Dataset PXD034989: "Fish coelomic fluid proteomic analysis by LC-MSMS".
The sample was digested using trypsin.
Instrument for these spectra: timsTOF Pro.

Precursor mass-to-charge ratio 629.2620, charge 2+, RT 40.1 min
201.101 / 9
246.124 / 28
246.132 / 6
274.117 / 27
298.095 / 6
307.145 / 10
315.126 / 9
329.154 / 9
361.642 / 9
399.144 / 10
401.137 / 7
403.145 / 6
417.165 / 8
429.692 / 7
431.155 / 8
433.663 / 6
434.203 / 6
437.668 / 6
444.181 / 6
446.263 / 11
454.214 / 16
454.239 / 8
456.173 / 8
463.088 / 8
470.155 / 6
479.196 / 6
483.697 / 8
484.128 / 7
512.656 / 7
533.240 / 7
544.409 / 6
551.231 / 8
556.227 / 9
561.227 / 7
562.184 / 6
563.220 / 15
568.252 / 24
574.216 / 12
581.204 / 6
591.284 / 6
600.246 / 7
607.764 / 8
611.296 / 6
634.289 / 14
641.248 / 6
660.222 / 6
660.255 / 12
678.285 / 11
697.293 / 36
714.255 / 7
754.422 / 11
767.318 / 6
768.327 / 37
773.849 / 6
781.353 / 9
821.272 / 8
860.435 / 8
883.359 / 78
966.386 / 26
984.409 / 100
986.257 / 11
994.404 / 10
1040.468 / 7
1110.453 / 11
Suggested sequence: SWTDAENFC[Carbamidomethyl]K
Probability: 0.99
Modified residues: carbamidomethylation on C9; Bonds covered: 7 of 9; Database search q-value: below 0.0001; Observed mass: 1256.509 Da; Stretches of unproven order: S1-W2, C9-K10
Peak assignments:
201.101 / 9 (unassigned)
246.124 / 28 (a2)
246.132 / 6 (unassigned)
274.117 / 27 (b2)
298.095 / 6 (unassigned)
307.145 / 10 (y2)
315.126 / 9 (AEN internal)
329.154 / 9 (unassigned)
361.642 / 9 (unassigned)
399.144 / 10 (unassigned)
401.137 / 7 (unassigned)
403.145 / 6 (unassigned)
417.165 / 8 (unassigned)
429.692 / 7 (unassigned)
431.155 / 8 (unassigned)
433.663 / 6 (y7-17^2)
434.203 / 6 (unassigned)
437.668 / 6 (unassigned)
444.181 / 6 (unassigned)
446.263 / 11 (unassigned)
454.214 / 16 (y3)
454.239 / 8 (unassigned)
456.173 / 8 (unassigned)
463.088 / 8 (unassigned)
470.155 / 6 (unassigned)
479.196 / 6 (unassigned)
483.697 / 8 (y8-18^2)
484.128 / 7 (unassigned)
512.656 / 7 (unassigned)
533.240 / 7 (unassigned)
544.409 / 6 (unassigned)
551.231 / 8 (y4-17)
556.227 / 9 (unassigned)
561.227 / 7 (b5)
562.184 / 6 (unassigned)
563.220 / 15 (unassigned)
568.252 / 24 (y4)
574.216 / 12 (unassigned)
581.204 / 6 (unassigned)
591.284 / 6 (unassigned)
600.246 / 7 (unassigned)
607.764 / 8 (unassigned)
611.296 / 6 (unassigned)
634.289 / 14 (unassigned)
641.248 / 6 (unassigned)
660.222 / 6 (unassigned)
660.255 / 12 (unassigned)
678.285 / 11 (unassigned)
697.293 / 36 (y5)
714.255 / 7 (unassigned)
754.422 / 11 (unassigned)
767.318 / 6 (unassigned)
768.327 / 37 (y6)
773.849 / 6 (unassigned)
781.353 / 9 (unassigned)
821.272 / 8 (unassigned)
860.435 / 8 (unassigned)
883.359 / 78 (y7)
966.386 / 26 (y8-18)
984.409 / 100 (y8)
986.257 / 11 (unassigned)
994.404 / 10 (unassigned)
1040.468 / 7 (unassigned)
1110.453 / 11 (unassigned)